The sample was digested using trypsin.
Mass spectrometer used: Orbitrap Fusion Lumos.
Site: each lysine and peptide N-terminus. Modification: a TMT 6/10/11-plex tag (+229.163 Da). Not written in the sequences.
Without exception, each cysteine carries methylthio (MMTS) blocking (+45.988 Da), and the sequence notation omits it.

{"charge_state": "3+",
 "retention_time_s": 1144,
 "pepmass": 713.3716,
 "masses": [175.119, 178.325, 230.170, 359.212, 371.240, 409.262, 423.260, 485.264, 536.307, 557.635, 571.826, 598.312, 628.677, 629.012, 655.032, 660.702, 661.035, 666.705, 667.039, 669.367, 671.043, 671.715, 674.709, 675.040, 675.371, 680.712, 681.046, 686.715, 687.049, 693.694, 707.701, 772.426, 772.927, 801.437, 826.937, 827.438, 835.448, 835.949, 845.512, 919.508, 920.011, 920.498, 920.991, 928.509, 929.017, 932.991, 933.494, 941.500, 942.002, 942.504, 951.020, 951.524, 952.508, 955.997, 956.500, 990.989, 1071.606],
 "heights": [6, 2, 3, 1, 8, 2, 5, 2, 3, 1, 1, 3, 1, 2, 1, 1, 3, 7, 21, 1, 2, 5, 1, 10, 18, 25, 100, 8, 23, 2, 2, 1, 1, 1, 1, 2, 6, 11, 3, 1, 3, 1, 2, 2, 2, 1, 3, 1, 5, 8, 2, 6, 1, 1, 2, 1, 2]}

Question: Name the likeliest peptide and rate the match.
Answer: EKEPEAASSRGS(ph)PVR [95%]

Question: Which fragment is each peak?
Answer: 175.119 (y1+) | 230.170 (tag ion) | 359.212 (b1+) | 371.240 (y3+) | 423.260 (b3++) | 485.264 (y10-H3PO4++) | 536.307 (b5++) | 571.826 (b6++) | 598.312 (y12-H3PO4++) | 680.712 (p-H3PO4+++) | 707.701 (p-NH3+++) | 772.426 (b10++) | 772.927 (b10++ iso1) | 835.448 (b12-H3PO4++) | 835.949 (b12-H3PO4++ iso1) | 845.512 (b3+) | 1071.606 (b5+)

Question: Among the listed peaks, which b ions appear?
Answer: b1, b3, b5, b6 and b10.

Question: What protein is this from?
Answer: Ubiquitin carboxyl-terminal hydrolase 39 (Usp39, Q3TIX9), residues 35 to 49.

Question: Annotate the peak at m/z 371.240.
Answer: Ion y3+ is the peak at m/z 371.240: the last 3 residues (PVR), charge 1+.